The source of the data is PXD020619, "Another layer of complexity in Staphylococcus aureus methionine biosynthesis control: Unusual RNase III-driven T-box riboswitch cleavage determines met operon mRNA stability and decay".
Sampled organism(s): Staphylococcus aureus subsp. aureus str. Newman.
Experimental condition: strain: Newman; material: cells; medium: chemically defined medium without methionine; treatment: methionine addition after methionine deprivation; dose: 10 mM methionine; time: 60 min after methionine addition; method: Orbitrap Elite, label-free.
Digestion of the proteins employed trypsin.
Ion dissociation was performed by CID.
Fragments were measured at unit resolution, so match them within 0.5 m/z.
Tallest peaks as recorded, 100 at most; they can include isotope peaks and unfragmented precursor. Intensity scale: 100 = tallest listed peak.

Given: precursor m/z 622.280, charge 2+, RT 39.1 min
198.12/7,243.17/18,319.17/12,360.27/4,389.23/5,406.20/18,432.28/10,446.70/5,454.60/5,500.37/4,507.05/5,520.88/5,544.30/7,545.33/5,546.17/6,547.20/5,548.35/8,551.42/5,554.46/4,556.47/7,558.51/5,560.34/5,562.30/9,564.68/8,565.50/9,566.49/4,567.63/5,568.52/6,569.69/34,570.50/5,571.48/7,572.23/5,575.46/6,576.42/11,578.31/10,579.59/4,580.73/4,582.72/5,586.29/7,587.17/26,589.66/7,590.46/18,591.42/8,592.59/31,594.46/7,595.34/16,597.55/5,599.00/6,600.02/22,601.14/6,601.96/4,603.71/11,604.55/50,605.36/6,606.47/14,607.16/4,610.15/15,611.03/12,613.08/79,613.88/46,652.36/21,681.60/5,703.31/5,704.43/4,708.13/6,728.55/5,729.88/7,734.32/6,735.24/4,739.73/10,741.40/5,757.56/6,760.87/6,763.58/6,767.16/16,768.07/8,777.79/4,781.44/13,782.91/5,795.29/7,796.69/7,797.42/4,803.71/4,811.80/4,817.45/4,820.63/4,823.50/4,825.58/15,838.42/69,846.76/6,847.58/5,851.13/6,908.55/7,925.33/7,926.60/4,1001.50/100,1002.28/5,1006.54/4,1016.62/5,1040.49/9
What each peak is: 319.17: y3, 432.28: y4, 595.34: y5, 652.36: y6, 781.44: y7, 838.42: y8, 1001.50: y9, 565.50: y10^2+, 243.17: b2, 406.20: b3, 1040.49: b9, 578.31: y5-NH3, 389.23: b3-NH3, 795.29: b7-NH3, 613.08: precursor-H2O^2+
Candidate sequences:
1. [+57.0215]-GQYGEGYIDGK (confidence 80%)
Measured neutral mass: 1242.545 Da